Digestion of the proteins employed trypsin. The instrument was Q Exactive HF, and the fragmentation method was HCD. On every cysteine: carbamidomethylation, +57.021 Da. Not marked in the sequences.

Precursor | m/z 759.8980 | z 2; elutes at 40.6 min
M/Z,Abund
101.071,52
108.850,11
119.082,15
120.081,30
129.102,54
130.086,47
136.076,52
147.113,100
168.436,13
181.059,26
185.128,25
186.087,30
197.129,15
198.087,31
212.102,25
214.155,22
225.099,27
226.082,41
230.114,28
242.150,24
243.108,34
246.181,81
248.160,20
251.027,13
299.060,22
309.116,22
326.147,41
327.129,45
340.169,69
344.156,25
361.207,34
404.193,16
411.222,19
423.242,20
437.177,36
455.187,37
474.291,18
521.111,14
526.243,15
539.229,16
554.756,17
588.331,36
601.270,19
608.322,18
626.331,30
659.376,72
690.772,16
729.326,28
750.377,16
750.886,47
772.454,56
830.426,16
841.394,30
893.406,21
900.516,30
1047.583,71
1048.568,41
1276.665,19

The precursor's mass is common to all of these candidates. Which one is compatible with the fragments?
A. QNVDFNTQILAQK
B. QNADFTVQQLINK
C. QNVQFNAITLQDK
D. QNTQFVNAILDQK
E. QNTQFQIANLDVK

Answer: E
Looking at matched b and y ions, we get 3 for A, 3 for B, 3 for C, 7 for D and 11 for E.

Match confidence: 0.99
What each peak is:
  147.113 y(1)
  246.181 y(2)
  361.207 y(3)
  474.291 y(4)
  588.331 y(5)
  659.376 y(6)
  772.454 y(7)
  900.516 y(8)
  1047.583 y(9)
  243.108 b(2)
  344.156 b(3)
  129.102 y(1)-H2O
  130.086 y(1)-NH3
  225.099 b(2)-H2O
  226.082 b(2)-NH3
  326.147 b(3)-H2O
  327.129 b(3)-NH3
  455.187 b(4)-NH3
  601.270 b(5)-H2O
  729.326 b(6)-H2O
  101.071 a(1)
  750.886 precursor-H2O^2
  185.128 int. IA
  186.087 int. AN
  212.102 int. TQ-H2O
  214.155 int. QI-CO
  230.114 int. TQ
  242.150 int. QI
  404.193 int. QFQ
  120.081 imm. F